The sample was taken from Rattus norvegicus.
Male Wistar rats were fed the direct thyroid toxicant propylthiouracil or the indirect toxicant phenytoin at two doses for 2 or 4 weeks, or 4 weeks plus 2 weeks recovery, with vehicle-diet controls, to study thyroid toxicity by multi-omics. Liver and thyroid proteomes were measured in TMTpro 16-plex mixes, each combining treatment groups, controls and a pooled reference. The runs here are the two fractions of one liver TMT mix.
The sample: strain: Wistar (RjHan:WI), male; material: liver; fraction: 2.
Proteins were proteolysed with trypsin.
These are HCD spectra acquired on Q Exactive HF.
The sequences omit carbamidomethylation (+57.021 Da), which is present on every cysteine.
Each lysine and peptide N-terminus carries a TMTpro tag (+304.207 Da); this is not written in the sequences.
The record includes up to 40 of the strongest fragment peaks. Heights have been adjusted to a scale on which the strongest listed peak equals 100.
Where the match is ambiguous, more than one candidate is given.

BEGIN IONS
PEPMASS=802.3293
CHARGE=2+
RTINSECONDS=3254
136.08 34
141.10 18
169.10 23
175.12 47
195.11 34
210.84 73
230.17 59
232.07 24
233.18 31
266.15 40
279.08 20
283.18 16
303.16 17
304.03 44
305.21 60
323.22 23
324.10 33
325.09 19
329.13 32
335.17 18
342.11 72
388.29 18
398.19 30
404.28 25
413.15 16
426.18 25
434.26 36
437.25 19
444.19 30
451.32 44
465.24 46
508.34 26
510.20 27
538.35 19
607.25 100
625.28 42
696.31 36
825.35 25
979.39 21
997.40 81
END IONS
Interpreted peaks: [(342.11, "y2"), (413.15, "y3"), (510.20, "y4"), (607.25, "y5"), (979.39, "y9"), (465.24, "b1"), (625.28, "b2"), (696.31, "b3"), (825.35, "b4"), (997.40, "b6"), (324.10, "y2-H2O"), (437.25, "a1"), (266.15, "internal PPA"), (329.13, "internal PAC"), (426.18, "internal PPAC"), (136.08, "immonium Y"), (305.21, "cleaved tag")]
Match: CCAEGDPPACY (prob. 99%)
Modified residues: only the fixed ones
Calculated mass: 1602.6437 Da
Precursor mass error: +0.2 ppm
Intensity explained: 51%
Bond coverage: 8 of 10
Source protein: Albumin (Alb, P02770)
Termini: one end was not made by the enzyme
Order not shown by the fragments: G5-D6, C10-Y11